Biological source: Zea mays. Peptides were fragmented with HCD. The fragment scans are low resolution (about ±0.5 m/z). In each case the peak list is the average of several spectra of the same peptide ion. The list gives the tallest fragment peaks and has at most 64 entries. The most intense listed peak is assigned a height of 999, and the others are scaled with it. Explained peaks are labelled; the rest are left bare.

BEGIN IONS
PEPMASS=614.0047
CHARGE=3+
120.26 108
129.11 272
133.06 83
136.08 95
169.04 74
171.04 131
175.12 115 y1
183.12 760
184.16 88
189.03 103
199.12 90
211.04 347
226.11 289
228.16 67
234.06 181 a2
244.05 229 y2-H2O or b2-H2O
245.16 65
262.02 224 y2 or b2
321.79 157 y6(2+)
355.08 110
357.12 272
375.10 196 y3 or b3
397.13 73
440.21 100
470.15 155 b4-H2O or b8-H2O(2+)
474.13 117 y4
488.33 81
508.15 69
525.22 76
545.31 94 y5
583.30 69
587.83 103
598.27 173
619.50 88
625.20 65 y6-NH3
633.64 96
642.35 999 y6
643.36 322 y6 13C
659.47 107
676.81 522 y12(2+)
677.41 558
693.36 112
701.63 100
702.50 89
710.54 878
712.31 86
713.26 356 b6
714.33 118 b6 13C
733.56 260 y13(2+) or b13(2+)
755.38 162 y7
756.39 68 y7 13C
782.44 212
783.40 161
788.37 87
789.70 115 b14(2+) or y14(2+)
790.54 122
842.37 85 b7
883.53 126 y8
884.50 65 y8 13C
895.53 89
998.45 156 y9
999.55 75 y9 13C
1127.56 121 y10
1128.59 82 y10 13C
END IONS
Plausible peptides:
1. C[Carbamidomethyl]TILPQEDKIPAVISR, probability 98%
Intensity explained: 44%
Bonds covered: 9 of 15
Residues the ladder does not order: C1-L4, P5-Q6, V13-S15